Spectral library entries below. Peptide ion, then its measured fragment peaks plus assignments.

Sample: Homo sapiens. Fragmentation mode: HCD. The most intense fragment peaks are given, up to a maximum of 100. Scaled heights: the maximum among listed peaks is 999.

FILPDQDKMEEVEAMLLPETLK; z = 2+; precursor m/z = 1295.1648
120.081(44) "imm(F)"
129.103(31) "y1-H2O+"
130.087(14) "y1-NH3+"
147.113(29) "y1+"
199.108(14) "internal PE-CO"
213.087(22) "internal PD"
227.103(55) "internal PE"
230.114(13)
233.165(190) "a2+"
260.197(27) "y2+"
261.160(214) "b2+"
310.140(67) "internal PET-H2O"
326.171(18) "internal LPD"
328.151(106) "internal PET"
341.146(57) "internal PDQ"
361.244(129) "y3+"
374.244(45) "b3+"
395.229(12)
413.240(29)
423.224(47)
441.234(65) "internal LPET"
456.173(145) "internal PDQD"
459.241(18)
472.278(15) "y4-H2O+"
490.288(25) "y4+"
551.320(13)
569.255(30)
569.332(65) "y5-H2O+"
584.267(93) "internal PDQDK"
587.341(999) "y5+"
636.776(15)
682.416(17) "y6-H2O+"
693.318(24)
697.310(22)
697.346(23) "b6-NH3+"
700.425(197) "y6+"
714.378(12) "b6+"
715.304(38) "internal PDQDKM"
787.881(27) "b13++"
813.509(67) "y7+"
823.391(80) "b14++"
828.397(12)
829.401(26) "b7+"
844.350(44)
845.364(15)
880.958(14) "y15++"
881.469(18)
888.912(22) "b15++"
944.552(62) "y8+"
945.956(16)
957.477(16)
973.393(45)
993.990(29) "y17-NH3++"
994.507(17)
1002.512(23) "y17++"
1003.000(27)
1015.587(73) "y9+"
1070.527(16) "b9-H2O+"
1072.468(58)
1086.474(15)
1088.542(35) "b9+"
1099.541(15) "y19-H2O++"
1100.045(28) "y19-NH3++"
1108.547(280) "y19++"
1144.629(80) "y10+"
1156.594(23)
1165.089(114) "y20++"
1174.578(14)
1185.550(17)
1201.500(32)
1217.588(40) "b10+"
1243.704(53) "y11+"
1272.540(43)
1286.179(19)
1286.657(41) "precursor-NH3++"
1346.616(29) "b11+"
1347.637(12)
1372.748(49) "y12+"
1403.581(40)
1417.680(15)
1445.700(19) "b12+"
1446.694(19) "b12+ M+1"
1501.784(60) "y13+"
1516.663(58)
1574.763(19) "b13+"
1575.736(17)
1611.752(12)
1629.755(109)
1632.813(66) "y14+"
1634.799(25)
1645.783(21) "b14+"
1742.851(20)
1760.912(37) "y15+"
1776.811(27) "b15+"
1777.842(18)
1875.935(18) "y16+"
1889.891(42) "b16+"
2002.999(89) "b17+"
2004.972(55)
2216.085(43) "y19+"
Certainty: 0.99

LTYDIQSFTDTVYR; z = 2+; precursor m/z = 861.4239
101.072(58) "imm(Q)"
104.054(41)
110.072(104)
120.081(180) "imm(F)"
126.055(42)
129.103(109)
130.087(48)
131.118(34)
136.076(576) "imm(Y)"
141.103(34)
142.123(90)
147.113(60)
152.107(37)
155.082(31)
156.077(43)
159.092(48)
169.098(28)
169.134(58)
173.129(42) "internal TV-CO"
175.120(204) "y1+"
183.113(31) "internal TV-H2O"
187.108(28)
187.145(283) "a2+"
197.129(137) "b2-H2O+"
199.181(34)
201.124(112) "internal TV"
204.135(34)
205.098(36)
214.155(41) "internal IQ-CO"
215.140(452) "b2+"
216.098(32) "internal QS"
226.119(63)
227.176(34)
228.135(53)
229.119(76) "internal DI"
233.129(39)
237.123(96) "internal TY-CO"
242.150(121) "internal IQ"
247.076(51)
251.103(42) "internal YD-CO"
261.124(37)
265.119(62) "internal TY"
279.098(213) "internal YD"
318.113(38)
318.146(54)
326.172(36)
338.183(112) "y2+"
342.203(32)
357.178(51) "internal DIQ"
360.193(132) "b3-H2O+"
362.136(34) "internal TYD-H2O"
364.188(29) "internal TVY"
369.226(30)
380.146(363) "internal TYD"
392.182(85) "internal YDI"
425.241(44)
437.252(54) "y3+"
447.224(29)
465.236(67) "a4+"
475.220(97) "b4-H2O+"
484.326(62)
493.231(555) "b4+"
508.781(31)
520.242(33) "internal YDIQ"
538.300(271) "y4+"
549.766(39) "y9-H2O++"
560.311(32)
561.298(35)
578.321(90) "a5+"
588.305(56) "b5-H2O+"
606.315(74) "b5+"
621.291(39)
653.328(116) "y5+"
694.356(34)
754.375(328) "y6+"
765.395(81)
810.404(41)
827.441(64)
828.419(50)
856.403(33)
863.069(29)
901.444(339) "y7+"
965.507(41)
970.466(46) "y8-H2O+"
988.477(999) "y8+"
1010.570(72)
1052.540(98)
1055.507(48)
1081.501(33)
1098.525(144) "y9-H2O+"
1099.513(293) "y9-NH3+"
1116.536(832) "y9+"
1181.589(36)
1215.608(35)
1216.609(53)
1229.620(270) "y10+"
1302.635(48)
1327.626(37) "y11-NH3+"
1344.648(278) "y11+"
1507.712(136) "y12+"
Certainty: 0.99

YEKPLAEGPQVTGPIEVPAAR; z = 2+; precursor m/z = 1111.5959
110.072(54)
126.055(34)
129.103(987)
136.076(136) "imm(Y)"
138.055(223)
141.102(44) "internal PA-CO"
168.066(51)
169.097(155) "internal PA"
175.119(295) "y1+"
183.149(105) "internal PL-CO"
204.087(139)
211.145(171) "internal PL"
221.808(346)
240.135(712) "internal PAA"
244.166(144)
258.091(61)
258.146(47) "internal EK"
265.119(116) "a2+"
282.182(181) "internal PLA"
293.114(105) "b2+"
298.140(41)
325.224(228)
353.219(504)
387.134(219)
397.220(54) "y4-NH3+"
410.277(137) "internal KPLA"
411.223(274) "internal PLAE"
414.246(799) "y4+"
421.211(60) "b3+"
424.256(390)
430.231(148)
468.246(38) "internal PLAEG"
470.260(49)
478.267(105)
483.260(34) "internal PQVTG"
486.202(227)
496.280(34)
513.314(388) "y5+"
539.320(203)
543.316(52)
555.278(35)
556.278(41)
557.242(37)
557.290(38) "b10++"
567.316(40)
569.241(118)
600.336(42)
631.349(137) "b5+"
642.358(58) "y6+"
667.872(37) "y13++"
668.308(61)
682.356(47)
693.354(40)
701.383(47)
702.383(265) "b6+"
751.959(64)
792.423(56)
810.386(34)
815.424(34)
816.428(42)
831.426(341) "b7+"
852.496(161) "y8+"
888.446(166) "b8+"
892.990(48) "y18-NH3++"
898.489(38)
901.495(639) "y18++"
909.518(418) "y9+"
956.552(45)
957.039(60) "y19-NH3++"
965.543(502) "y19++"
1002.551(37)
1010.562(724) "y10+"
1093.578(44)
1094.558(126)
1095.547(39) "b10-H2O+"
1102.599(48) "precursor-H2O++"
1103.091(135) "precursor-NH3++"
1103.972(36)
1109.630(179) "y11+"
1113.576(263)
1210.647(60)
1212.639(131) "b11+"
1213.627(51)
1311.700(90)
1312.702(113)
1313.683(116) "b12+"
1334.748(498) "y13+"
1391.767(999) "y14+"
1464.823(53)
1465.832(66)
1503.805(43)
1520.809(502) "y15+"
1591.841(279) "y16+"
1704.931(51) "y17+"
1709.883(49) "b16+"
1796.885(119)
1797.896(272)
1801.986(441) "y18+"
1809.958(49)
1868.927(36)
Certainty: 0.99

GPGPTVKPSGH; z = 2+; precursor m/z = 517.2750
143.082(139)
147.114(242)
155.082(467) "b2+"
156.077(692) "y1+"
158.094(31)
159.092(222)
171.114(50) "internal PT-CO"
175.120(249)
177.067(146)
185.094(29) "internal PS"
191.085(59)
194.094(191) "b3-H2O+"
199.110(42) "internal PT"
204.135(46)
212.104(251) "b3+"
213.100(139) "y2+"
219.081(116)
225.099(29)
226.119(34)
228.172(52) "internal VK"
231.099(118)
238.120(52) "internal GPT-H2O"
239.093(43)
241.083(34)
251.104(73)
256.131(69) "internal GPT"
259.094(35)
262.141(75)
280.168(40)
284.172(52)
288.173(123)
299.140(215)
300.133(63) "y3+"
303.216(67)
309.157(52) "b4+"
316.168(124)
327.205(46)
331.199(33)
331.665(42)
333.194(49)
335.175(43)
337.187(123)
355.202(63) "internal GPTV"
357.151(45)
358.185(36)
363.205(54) "y7++"
368.194(34)
370.213(41) "internal KPSG"
373.210(58)
388.222(153)
392.193(67) "b5-H2O+"
397.185(999) "y4+"
402.724(45) "y8-H2O++"
404.194(39)
405.673(48)
406.169(36)
411.729(852) "y8++"
416.302(55)
424.146(114)
431.229(212) "b10-NH3++"
440.240(456) "y9++"
450.254(47)
468.260(289)
488.766(408) "y10++"
490.752(55)
491.262(294) "b6-H2O+"
493.229(60)
494.270(46)
499.255(68)
499.758(684)
508.267(560) "precursor-H2O++"
509.284(75)
525.281(495) "y5+"
545.345(155)
546.701(67)
567.851(43)
601.719(45)
607.224(65)
624.352(271) "y6+"
637.375(52) "b7+"
664.213(52)
667.382(44)
674.386(133)
688.763(124)
703.255(36)
711.125(35)
711.765(47)
716.400(124)
724.415(43)
725.397(298) "y7+"
775.438(198)
804.441(42)
815.471(117)
822.450(419) "y8+"
861.460(123)
863.412(35)
878.477(192) "b10+"
879.474(983) "y9+"
881.495(58)
896.492(48)
Certainty: 0.99